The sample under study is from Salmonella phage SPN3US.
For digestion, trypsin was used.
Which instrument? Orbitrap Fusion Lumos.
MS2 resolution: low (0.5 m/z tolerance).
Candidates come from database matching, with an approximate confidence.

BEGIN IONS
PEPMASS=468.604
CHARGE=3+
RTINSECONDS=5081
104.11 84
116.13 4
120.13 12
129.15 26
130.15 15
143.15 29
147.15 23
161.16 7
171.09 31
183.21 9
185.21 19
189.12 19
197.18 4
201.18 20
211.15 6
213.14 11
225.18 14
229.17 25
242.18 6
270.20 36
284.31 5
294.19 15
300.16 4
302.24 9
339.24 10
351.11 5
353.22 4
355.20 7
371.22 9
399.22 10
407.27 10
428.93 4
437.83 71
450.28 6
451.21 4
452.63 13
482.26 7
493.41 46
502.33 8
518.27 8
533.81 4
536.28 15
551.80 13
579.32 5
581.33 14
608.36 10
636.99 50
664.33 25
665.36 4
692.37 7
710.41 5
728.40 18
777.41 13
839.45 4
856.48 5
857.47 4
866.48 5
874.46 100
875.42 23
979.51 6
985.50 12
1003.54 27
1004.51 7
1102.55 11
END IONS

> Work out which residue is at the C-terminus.
Lysine (K)

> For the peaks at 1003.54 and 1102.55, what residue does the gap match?
The match is valine (V): gap 99.01, residue mass 99.07.

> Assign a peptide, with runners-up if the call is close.
MGLVEPLKELFK
Certainty: high

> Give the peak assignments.
104.11: imm(M)
120.13: imm(F)
129.15: y_1-H2O
147.15: y_1
161.16: a_2
171.09: b_2-H2O
189.12: b_2
201.18: b_4++
294.19: y_2
302.24: b_3
407.27: y_3
428.93: y_7-H2O++
437.83: y_7++
493.41: y_8-H2O++
502.33: y_8++
518.27: y_4-H2O
536.28: y_4
551.80: y_9++
608.36: y_10++
636.99: y_11++
664.33: y_5
665.36: y_5 isotope
777.41: y_6
856.48: y_7-H2O
874.46: y_7
875.42: y_7 isotope
979.51: b_9-H2O
985.50: y_8-H2O
1003.54: y_8
1004.51: y_8 isotope
1102.55: y_9

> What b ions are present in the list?
b2, b3 and b4.

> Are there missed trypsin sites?
1, after K8.